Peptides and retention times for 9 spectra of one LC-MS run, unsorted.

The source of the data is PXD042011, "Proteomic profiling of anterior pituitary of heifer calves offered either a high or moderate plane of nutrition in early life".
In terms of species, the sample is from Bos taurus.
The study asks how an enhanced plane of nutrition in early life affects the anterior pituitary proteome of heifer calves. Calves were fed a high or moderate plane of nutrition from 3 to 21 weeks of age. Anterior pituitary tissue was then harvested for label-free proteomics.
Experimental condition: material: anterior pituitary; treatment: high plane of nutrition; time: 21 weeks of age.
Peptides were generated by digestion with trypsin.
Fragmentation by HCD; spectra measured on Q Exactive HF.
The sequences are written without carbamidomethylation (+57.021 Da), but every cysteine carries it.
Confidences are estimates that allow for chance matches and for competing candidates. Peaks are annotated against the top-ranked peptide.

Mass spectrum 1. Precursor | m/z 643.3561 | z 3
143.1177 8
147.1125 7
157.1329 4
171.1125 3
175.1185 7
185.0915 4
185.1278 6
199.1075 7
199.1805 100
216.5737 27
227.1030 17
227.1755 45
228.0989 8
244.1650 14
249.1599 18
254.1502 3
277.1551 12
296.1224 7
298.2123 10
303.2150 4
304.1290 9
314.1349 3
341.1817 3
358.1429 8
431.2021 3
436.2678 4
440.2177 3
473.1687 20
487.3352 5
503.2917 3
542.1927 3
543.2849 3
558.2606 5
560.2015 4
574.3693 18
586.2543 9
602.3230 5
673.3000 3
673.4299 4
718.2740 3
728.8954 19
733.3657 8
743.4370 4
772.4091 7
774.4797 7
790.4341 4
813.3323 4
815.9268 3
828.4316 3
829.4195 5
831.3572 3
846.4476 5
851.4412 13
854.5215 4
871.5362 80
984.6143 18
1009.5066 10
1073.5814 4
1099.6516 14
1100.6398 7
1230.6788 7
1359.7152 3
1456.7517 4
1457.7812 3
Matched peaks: 147.11 (y1), 303.22 (y2), 487.34 (y4), 574.37 (y5), 673.43 (y6), 774.48 (y7), 871.54 (y8), 436.27 (y8^2), 984.61 (y9), 1099.65 (y10), 1230.68 (y11), 1359.72 (y12), 728.90 (y13^2), 772.41 (y14^2), 815.93 (y15^2), 851.44 (y16^2), 227.18 (b2), 298.21 (b3), 829.42 (b8), 854.52 (y8-NH3), 199.18 (a2), 157.13 (internal IA-CO), 171.11 (internal PT-CO), 185.09 (internal SP), 185.13 (internal IA), 199.11 (internal PT), 227.10 (internal PE), 296.12 (internal SPE-H2O), 314.13 (internal SPE), 358.14 (internal PEM), 473.17 (internal PEMD), 586.25 (internal PEMDL)
Top candidate: IIASSPEMDLPTVSALRK
Match probability: 0.99
Not ruled out: n/a
RT (min): 64.3

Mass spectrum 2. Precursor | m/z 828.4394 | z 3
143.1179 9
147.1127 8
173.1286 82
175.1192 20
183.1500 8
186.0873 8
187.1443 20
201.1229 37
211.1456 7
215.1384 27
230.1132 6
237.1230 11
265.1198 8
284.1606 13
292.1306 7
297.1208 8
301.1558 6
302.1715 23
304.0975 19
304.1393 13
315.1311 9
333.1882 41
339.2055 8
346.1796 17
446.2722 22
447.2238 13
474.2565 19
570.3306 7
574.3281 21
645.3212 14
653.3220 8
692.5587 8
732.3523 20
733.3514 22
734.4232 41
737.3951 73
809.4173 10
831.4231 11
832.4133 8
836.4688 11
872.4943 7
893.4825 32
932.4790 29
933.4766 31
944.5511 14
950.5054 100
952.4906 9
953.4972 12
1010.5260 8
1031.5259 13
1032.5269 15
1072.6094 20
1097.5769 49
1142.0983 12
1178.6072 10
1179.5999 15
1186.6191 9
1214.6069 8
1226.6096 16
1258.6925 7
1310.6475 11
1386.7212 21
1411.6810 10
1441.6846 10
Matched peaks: 175.12 (y1), 333.19 (y3), 446.27 (y4), 574.33 (y5), 737.40 (y6), 836.47 (y7), 893.48 (y8), 950.51 (y9), 1097.58 (y10), 1226.61 (y11), 1411.68 (y13), 953.50 (y17^2), 1142.10 (y20^2), 201.12 (b2), 302.17 (b3), 734.42 (b6), 944.55 (b8), 1072.61 (b9), 1386.72 (b12), 932.48 (y9-H2O), 933.48 (y9-NH3), 284.16 (b3-H2O), 447.22 (b4-H2O), 1010.53 (b18-H2O^2), 173.13 (a2), 183.15 (internal PL-CO), 186.09 (internal QG), 211.15 (internal PL), 237.12 (internal TY-CO), 265.12 (internal TY), 292.13 (internal YQ), 297.12 (internal GQE-H2O), 315.13 (internal GQE), 339.21 (internal PLQ), 653.32 (internal PLQGQE)
Top candidate: SLTYLRPLQGQEFGGVYQIGTR
Match probability: 0.99
Not ruled out: n/a
Looks chimeric with: TLMMFVTVSGNPTEK, charge 2, m/z 827.91; its peaks: 147.11 (y1), 215.14 (b2), 346.18 (b3), 474.26 (y4), 645.32 (y6), 732.35 (y7), 831.42 (y8), 1178.61 (y11)
RT (min): 73.9

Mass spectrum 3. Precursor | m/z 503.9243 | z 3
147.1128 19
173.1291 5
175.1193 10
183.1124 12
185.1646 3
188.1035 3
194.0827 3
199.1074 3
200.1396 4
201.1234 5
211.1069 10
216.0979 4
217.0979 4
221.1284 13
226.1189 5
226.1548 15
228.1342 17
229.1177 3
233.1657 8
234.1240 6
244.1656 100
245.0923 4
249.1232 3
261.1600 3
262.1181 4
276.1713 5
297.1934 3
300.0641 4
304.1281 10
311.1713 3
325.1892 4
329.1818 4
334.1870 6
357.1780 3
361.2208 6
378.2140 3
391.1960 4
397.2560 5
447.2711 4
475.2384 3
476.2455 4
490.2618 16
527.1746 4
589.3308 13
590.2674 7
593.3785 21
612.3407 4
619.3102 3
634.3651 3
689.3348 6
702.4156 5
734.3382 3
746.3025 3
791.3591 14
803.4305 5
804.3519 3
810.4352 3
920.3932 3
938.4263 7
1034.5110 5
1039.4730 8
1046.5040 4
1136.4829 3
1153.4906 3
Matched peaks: 147.11 (y1), 244.17 (y2), 1034.51 (y9), 228.13 (b2), 329.18 (b3), 476.25 (b4), 226.15 (y2-H2O), 211.11 (b2-NH3), 311.17 (b3-H2O), 746.30 (b7-NH3), 200.14 (a2), 391.20 (internal FKD)
Top candidate: LNTFGDDIFKDPK
Match probability: 0.99
Not ruled out: n/a
RT (min): 55.4

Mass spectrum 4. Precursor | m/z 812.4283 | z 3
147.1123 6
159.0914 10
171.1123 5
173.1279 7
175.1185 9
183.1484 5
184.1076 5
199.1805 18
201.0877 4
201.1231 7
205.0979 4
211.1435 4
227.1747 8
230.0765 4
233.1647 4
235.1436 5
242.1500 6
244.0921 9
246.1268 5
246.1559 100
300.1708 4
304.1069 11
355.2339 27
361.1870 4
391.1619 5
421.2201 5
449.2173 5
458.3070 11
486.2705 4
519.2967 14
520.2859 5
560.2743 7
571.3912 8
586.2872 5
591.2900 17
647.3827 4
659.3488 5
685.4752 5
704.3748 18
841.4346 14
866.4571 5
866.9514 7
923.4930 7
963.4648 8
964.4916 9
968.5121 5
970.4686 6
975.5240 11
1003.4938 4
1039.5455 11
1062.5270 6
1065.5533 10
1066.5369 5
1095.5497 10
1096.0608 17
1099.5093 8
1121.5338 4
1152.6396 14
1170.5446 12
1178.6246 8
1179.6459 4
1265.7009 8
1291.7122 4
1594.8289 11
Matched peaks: 175.12 (y1), 246.16 (y2), 361.19 (y3), 591.29 (y5), 704.37 (y6), 841.43 (y7), 421.22 (y7^2), 970.47 (y8), 1099.51 (y9), 1170.54 (y10), 230.08 (b2), 968.51 (b8), 1039.55 (b9), 520.29 (b9^2), 1152.64 (b10), 1265.70 (b11), 1594.83 (b14), 866.46 (b15^2), 1095.55 (b19^2), 199.18 (internal LL-CO), 201.09 (internal EA), 227.17 (internal LL), 866.95 (b15^2 iso1), 1096.06 (b19^2 iso1)
Top candidate: NDLLNRLEALIAEEHLMVDAR
Match probability: 0.99
Not ruled out: n/a
RT (min): 99.0

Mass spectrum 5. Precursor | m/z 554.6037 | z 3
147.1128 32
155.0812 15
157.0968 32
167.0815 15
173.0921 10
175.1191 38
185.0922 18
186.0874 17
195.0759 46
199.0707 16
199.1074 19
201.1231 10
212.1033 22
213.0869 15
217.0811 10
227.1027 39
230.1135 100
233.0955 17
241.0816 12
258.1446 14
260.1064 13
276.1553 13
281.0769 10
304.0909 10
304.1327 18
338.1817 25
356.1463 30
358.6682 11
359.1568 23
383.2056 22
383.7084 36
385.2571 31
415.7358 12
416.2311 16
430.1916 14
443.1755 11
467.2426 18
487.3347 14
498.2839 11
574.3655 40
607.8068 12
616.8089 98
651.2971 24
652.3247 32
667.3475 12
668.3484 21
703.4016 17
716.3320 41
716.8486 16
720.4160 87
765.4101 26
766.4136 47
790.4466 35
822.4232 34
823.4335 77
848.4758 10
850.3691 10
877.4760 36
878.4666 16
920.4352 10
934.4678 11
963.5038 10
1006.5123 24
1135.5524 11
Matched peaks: 147.11 (y1), 487.33 (y4), 574.37 (y5), 703.40 (y6), 790.45 (y7), 877.48 (y8), 1006.51 (y9), 1135.55 (y10), 616.81 (y11^2), 652.32 (y12^2), 716.85 (y13^2), 230.11 (b2), 359.16 (b3), 430.19 (b4), 607.81 (y11-H2O^2), 212.10 (b2-H2O), 213.09 (b2-NH3), 356.15 (internal PEE), 443.18 (internal PEES)
Top candidate: TQEAPEESSESALRK
Match probability: 0.99
Not ruled out: n/a
RT (min): 15.0

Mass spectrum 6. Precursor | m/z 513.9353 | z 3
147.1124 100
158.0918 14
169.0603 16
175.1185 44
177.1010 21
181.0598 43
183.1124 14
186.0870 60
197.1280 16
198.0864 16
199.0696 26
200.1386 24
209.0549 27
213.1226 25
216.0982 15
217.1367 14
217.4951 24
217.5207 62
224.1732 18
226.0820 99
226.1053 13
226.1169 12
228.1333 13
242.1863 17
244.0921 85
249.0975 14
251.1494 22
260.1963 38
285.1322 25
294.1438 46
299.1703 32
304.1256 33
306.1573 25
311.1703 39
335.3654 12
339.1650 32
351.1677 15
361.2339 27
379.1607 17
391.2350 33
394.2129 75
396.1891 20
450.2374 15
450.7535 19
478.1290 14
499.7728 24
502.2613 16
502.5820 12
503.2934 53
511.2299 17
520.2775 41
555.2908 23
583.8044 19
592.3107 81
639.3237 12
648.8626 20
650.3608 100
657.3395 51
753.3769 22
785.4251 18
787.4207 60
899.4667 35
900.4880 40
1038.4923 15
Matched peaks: 147.11 (y1), 260.20 (y2), 391.24 (y3), 520.28 (y4), 657.34 (y5), 785.43 (y6), 899.47 (y7), 450.24 (y7^2), 499.77 (y8^2), 592.31 (y10^2), 648.86 (y11^2), 244.09 (b2), 242.19 (y2-H2O), 502.26 (y4-H2O), 639.32 (y5-H2O), 555.29 (y9-NH3^2), 583.80 (y10-NH3^2), 226.08 (b2-H2O), 339.17 (b3-H2O), 396.19 (b4-H2O), 216.10 (a2), 299.17 (internal LGQ), 511.23 (internal HEML)
Top candidate: ENLGQVNKHEMLK
Match probability: 0.99
Not ruled out: n/a
RT (min): 17.4

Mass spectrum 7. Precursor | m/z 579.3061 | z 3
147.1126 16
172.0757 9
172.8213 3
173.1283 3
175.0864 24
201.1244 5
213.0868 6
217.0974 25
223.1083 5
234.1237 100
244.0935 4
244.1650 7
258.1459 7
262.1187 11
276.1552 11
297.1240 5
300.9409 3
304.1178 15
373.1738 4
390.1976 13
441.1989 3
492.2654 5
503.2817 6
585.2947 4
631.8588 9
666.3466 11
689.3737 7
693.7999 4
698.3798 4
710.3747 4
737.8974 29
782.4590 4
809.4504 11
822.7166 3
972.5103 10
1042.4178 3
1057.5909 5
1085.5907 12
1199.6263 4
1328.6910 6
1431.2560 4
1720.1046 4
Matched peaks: 147.11 (y1), 276.16 (y2), 390.20 (y3), 503.28 (y4), 666.35 (y5), 631.86 (y10^2), 689.37 (y11^2), 737.90 (y12^2), 492.27 (y12^3), 262.12 (b2), 258.15 (y2-H2O), 373.17 (y3-NH3), 1328.69 (b11-H2O), 234.12 (a2), 213.09 (internal PD), 244.09 (internal NE), 441.20 (internal PDLD)
Top candidate: NFPDLDRIVYINEK
Match probability: 0.99
Not ruled out: n/a
RT (min): 73.8

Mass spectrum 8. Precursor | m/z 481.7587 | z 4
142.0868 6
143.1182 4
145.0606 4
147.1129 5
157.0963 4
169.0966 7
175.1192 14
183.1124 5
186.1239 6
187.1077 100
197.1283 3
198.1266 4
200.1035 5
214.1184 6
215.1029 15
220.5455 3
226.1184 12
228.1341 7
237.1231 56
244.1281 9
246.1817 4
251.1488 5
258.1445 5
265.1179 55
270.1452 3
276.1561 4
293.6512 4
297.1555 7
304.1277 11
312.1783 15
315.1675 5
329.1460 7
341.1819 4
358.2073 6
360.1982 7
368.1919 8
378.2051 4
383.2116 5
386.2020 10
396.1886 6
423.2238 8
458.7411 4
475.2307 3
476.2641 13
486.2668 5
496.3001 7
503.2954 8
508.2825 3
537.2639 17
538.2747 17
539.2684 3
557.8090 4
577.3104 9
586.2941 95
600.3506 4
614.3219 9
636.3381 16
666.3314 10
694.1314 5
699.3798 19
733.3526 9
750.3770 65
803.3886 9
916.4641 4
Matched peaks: 175.12 (y1), 312.18 (y2), 538.27 (y4), 666.33 (y5), 803.39 (y6), 916.46 (y7), 458.74 (y7^2), 508.28 (y8^2), 557.81 (y9^2), 145.06 (b2), 244.13 (b3), 315.17 (b4), 386.20 (b5), 226.12 (b3-H2O), 297.16 (b4-H2O), 368.19 (b5-H2O), 358.21 (a5)
Top candidate: SGVAAPQAQVVLHQPEHR
Match probability: 0.99
Not ruled out: n/a
RT (min): 29.5

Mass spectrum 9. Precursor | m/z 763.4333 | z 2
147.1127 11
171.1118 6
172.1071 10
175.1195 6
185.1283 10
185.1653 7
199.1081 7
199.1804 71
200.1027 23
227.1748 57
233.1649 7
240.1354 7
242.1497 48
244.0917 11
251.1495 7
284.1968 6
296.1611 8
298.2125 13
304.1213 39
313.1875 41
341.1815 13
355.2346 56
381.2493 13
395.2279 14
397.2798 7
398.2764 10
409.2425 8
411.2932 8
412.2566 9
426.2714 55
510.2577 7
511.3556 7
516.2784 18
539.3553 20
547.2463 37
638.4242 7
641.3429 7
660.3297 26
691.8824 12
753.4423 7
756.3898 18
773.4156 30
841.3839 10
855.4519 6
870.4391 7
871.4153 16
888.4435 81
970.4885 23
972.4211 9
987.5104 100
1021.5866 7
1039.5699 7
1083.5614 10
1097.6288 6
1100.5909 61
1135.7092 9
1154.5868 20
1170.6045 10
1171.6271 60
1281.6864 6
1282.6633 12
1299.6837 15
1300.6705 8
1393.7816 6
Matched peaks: 547.25 (y4), 660.33 (y5), 773.42 (y6), 888.44 (y7), 987.51 (y8), 1100.59 (y9), 1171.63 (y10), 1299.68 (y11), 227.17 (b2), 355.23 (b3), 426.27 (b4), 539.36 (b5), 638.42 (b6), 753.44 (b7), 1135.71 (b10), 1393.78 (b12), 244.09 (y2-H2O), 756.39 (y6-NH3), 870.44 (y7-H2O), 871.42 (y7-NH3), 970.49 (y8-NH3), 1083.56 (y9-NH3), 1154.59 (y10-NH3), 1281.69 (y11-H2O), 1282.66 (y11-NH3), 641.34 (y11-H2O^2), 409.24 (b4-NH3), 199.18 (a2), 398.28 (a4), 511.36 (a5), 172.11 (internal QA-CO), 185.13 (internal AL), 200.10 (internal QA), 242.15 (internal LQ), 284.20 (internal ALV), 313.19 (internal LQA), 412.26 (internal QALV)
Top candidate: LLQALVDLLREEN
Match probability: 0.99
Not ruled out: n/a
RT (min): 98.2